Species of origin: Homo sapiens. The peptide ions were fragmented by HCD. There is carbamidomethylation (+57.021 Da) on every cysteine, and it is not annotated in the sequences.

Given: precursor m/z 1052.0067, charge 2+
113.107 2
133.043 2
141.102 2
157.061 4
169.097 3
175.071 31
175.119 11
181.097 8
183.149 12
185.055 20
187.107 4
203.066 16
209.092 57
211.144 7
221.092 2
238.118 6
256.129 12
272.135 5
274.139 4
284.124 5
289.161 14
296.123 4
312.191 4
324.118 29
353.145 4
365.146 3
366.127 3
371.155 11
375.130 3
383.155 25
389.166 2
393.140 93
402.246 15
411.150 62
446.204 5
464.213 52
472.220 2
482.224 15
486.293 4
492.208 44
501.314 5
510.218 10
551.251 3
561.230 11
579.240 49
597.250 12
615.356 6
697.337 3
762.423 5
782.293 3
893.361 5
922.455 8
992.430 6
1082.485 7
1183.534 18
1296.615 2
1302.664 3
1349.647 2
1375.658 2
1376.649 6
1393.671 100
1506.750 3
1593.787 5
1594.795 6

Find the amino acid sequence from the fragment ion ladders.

The precursor ion at m/z 1052.0067 carries charge 2+, so its neutral mass is 2101.999 Da.

y fragments, read from the C-terminus, starting with one water and one proton (19.018):
y1 175.119: +156.101 = R
y2 289.161: +114.042 = N
y3 402.246: +113.085 = L/I
y4 501.314: +99.068 = V
y5 615.356: +114.042 = N
y6 762.423: +147.067 = F
y7 922.455: +160.032 = C(+57.02)
y8 1082.485: +160.030 = C(+57.02)
y9 1183.534: +101.049 = T
y10 1296.615: +113.081 = L/I
y11 1393.671: +97.056 = P
y12 1506.750: +113.079 = L/I
y13 1593.787: +87.037 = S
Delta (MH+ - last y): 509.22 = residues left unassigned

b series, read from the N-terminus, starting from a proton (1.007):
b2 209.092: +208.085 = a gap (could be A + H, in either order)
b3 324.118: +115.026 = D
b4 411.150: +87.032 = S
b5 510.218: +99.068 = V
b6 597.250: +87.032 = S

So far the sequence reads (208.085 Da)DSVSLPLTCCFNVLNR, with masses in place of the unread parts. L = Leu or Ile.

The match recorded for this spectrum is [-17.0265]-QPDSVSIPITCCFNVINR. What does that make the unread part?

[-17.0265]-QP weighs 208.085, for the gap of 208.085.
Whole peptide: calculated 2101.992 Da, measured 2101.999.

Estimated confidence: 0.99
Interpreted peaks: y1 at 175.119; y2 at 289.161; y3 at 402.246; y4 at 501.314; y5 at 615.356; y6 at 762.423; y7 at 922.455; y8 at 1082.485; y9 at 1183.534; y10 at 1296.615; y11 at 1393.671; y11^2+ at 697.337; y12 at 1506.750; y13 at 1593.787; b2 at 209.092; b3 at 324.118; b4 at 411.150; b5 at 510.218; b6 at 597.250; y2-NH3 at 272.135; y11-H2O at 1375.658; y11-NH3 at 1376.649; b4-H2O at 393.140; b5-H2O at 492.208; b6-H2O at 579.240; a2 at 181.097; a3 at 296.123; a4 at 383.155; a5 at 482.224; SV-H2O internal at 169.097; DS-CO internal at 175.071; IP-CO internal at 183.149; DS-H2O internal at 185.055; SV internal at 187.107; DS internal at 203.066; IP internal at 211.144; SVS-H2O internal at 256.129; SVS internal at 274.139; PIT internal at 312.191; DSVS internal at 389.166; PITC internal at 472.220; immonium C(cam) at 133.043; y13 M+1 at 1594.795